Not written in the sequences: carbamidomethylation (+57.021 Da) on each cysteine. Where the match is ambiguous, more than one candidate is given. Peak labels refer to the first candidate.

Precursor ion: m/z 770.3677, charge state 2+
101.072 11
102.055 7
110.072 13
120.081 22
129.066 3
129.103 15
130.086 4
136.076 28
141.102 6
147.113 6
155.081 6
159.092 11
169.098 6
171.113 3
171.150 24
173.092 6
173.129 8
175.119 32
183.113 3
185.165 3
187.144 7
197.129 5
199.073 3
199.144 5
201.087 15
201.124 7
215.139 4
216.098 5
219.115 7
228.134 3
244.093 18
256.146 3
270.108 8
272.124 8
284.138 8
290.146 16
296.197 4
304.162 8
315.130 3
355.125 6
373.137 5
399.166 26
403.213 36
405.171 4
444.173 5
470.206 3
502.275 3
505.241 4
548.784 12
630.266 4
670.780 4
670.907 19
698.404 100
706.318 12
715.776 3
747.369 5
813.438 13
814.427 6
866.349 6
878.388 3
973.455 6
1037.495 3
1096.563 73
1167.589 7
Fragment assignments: Imm-E (102.06) | AP-CO internal (141.10) | Imm-W (159.09) | AP internal (169.10) | VV-CO internal (171.15) | AE-CO internal (173.09) | y1 (175.12) | PV internal (197.13) | VV internal (199.14) | AE internal (201.09) | a3 (216.10) | b3 (244.09) | PW-CO internal (256.15) | AEA internal (272.12) | PW internal (284.14) | PVV internal (296.20) | b4-H2O (355.13) | b4 (373.14) | PWD internal (399.17) | y3 (403.21) | b5 (444.17) | APWD internal (470.21) | y9++ (548.78) | y6 (698.40) | y9 (1096.56) | y10 (1167.59)
First choice: GDAEAPWDPVVPMR - secure
Modified residues: none; Elemental formula: C68H102N18O21S; Calculated monoisotopic mass: 1538.7188 Da; Precursor error: +1.4 ppm; Intensity explained: 60%; Bonds covered: 6 of 13; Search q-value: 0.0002; Protein: Pumillio RNA binding protein, putative (Tb10.26.0140, Q389G5); Residues whose order the peaks leave open: G1-A3, P6-D8, P9-V11, P12-M13

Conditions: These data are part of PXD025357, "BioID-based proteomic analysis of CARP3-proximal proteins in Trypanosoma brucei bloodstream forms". Organism of origin: Trypanosoma brucei. The sample: material: cells; time: bloodstream form. The protease used was trypsin. The mass spectrometer was Q Exactive. Where isotope peaks gave a fragment's charge, it was converted to its singly charged m/z.